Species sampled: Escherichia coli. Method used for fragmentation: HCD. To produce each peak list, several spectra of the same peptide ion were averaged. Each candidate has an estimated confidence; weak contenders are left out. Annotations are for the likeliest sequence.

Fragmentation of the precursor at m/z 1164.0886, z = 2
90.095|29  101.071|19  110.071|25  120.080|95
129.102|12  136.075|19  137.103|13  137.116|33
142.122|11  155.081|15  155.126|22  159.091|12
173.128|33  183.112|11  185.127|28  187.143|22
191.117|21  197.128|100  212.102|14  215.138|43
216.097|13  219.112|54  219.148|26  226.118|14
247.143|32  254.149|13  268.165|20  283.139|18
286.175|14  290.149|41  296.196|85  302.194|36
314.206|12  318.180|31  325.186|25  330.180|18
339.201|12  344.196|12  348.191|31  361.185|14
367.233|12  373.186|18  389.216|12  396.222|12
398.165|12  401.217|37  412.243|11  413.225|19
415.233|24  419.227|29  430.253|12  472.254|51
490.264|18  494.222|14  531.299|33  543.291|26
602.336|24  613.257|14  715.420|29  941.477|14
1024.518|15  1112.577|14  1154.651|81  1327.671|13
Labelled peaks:
101.071 Q immonium
120.080 F immonium
187.143 a(2)
197.128 b(2)-H2O
215.138 b(2)
268.165 int(IAT-H2O)
286.175 int(IAT)
290.149 int(FAA)
296.196 b(3)-H2O
314.206 b(3)
318.180 int(VFA)
330.180 int(TVF-H2O)
348.191 int(TVF)
361.185 int(FAAA)
389.216 int(VFAA)
419.227 int(TVFA)
Call: ITVFAAASLTNAM(carb)QDIATQFK(carb) (low)